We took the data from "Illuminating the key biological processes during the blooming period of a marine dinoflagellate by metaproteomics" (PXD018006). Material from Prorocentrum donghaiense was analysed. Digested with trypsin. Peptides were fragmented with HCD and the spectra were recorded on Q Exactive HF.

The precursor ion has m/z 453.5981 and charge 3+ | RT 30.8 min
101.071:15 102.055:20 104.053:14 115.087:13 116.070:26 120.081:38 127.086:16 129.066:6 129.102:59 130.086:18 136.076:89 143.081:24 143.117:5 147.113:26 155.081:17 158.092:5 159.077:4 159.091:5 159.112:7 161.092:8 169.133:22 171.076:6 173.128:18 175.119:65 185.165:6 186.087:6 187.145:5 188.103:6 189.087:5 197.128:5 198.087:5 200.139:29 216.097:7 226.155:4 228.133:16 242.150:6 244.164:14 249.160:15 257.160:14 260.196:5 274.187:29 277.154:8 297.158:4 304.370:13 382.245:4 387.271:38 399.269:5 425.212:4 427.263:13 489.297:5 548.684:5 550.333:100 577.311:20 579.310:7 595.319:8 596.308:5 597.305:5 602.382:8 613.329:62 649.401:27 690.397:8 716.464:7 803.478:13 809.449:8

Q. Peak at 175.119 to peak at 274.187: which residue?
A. Subtraction gives 99.068, which matches the residue mass of valine (V) (99.068).

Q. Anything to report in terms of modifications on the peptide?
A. No, nothing to report.

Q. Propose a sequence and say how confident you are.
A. KANIEGPVYLVR
Assignment confidence: very strong

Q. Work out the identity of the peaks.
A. immonium E at 102.055, internal GP-CO at 127.086, immonium Y at 136.076, internal GP at 155.081, y1-NH3 at 158.092, internal PV-CO at 169.133, y1 at 175.119, internal AN at 186.087, internal PV at 197.128, b2 at 200.139, internal NI at 228.133, internal YL-CO at 249.160, y2-NH3 at 257.160, y2 at 274.187, internal YL at 277.154, b3-NH3 at 297.158, y3 at 387.271, a4 at 399.269, b4 at 427.263, y4 at 550.333, b6-H2O at 595.319, b6-NH3 at 596.308, b6 at 613.329, y5 at 649.401, y7 at 803.478, b8 at 809.449

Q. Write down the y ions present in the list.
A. y1, y2, y3, y4, y5 and y7.

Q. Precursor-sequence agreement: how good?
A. m/z calculated: 453.5979. Resulting error: +0.5 ppm.

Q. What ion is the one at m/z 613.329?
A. The annotation at m/z 613.329 is b6, which stands for the first 6 residues (KANIEG), charge 1+.